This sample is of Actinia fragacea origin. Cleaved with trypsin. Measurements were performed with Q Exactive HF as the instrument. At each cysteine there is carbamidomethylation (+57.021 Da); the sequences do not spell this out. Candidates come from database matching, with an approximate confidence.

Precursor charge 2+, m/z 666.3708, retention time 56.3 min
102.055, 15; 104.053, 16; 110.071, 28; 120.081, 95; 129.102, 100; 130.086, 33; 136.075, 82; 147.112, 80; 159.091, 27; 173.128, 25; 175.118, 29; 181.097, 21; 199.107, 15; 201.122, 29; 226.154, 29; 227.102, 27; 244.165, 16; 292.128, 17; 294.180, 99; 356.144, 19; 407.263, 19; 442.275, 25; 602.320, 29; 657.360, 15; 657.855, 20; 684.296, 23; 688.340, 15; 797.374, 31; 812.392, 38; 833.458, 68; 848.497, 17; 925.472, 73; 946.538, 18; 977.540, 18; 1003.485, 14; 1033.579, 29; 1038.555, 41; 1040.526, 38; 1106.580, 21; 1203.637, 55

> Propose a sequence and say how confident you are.
KPEEWAALIFK (prob. 0.99)

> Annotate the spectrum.
y1	147.112
y2	294.180
y3	407.263
y7	848.497
y8	977.540
y9	1106.580
y10	1203.637
y10²⁺	602.320
b2	226.154
b7	812.392
b8	925.472
b9	1038.555
y1-H2O	129.102
y1-NH3	130.086
prec-H2O²⁺	657.360
prec-NH3²⁺	657.855
internal-PE-CO	199.107
internal-PE	227.102
internal-PEE	356.144
internal-PEEWAA	684.296
imm(E)	102.055
imm(F)	120.081
imm(W)	159.091

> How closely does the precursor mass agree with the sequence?
The error is -1.1 ppm, given a calculated m/z of 666.3715.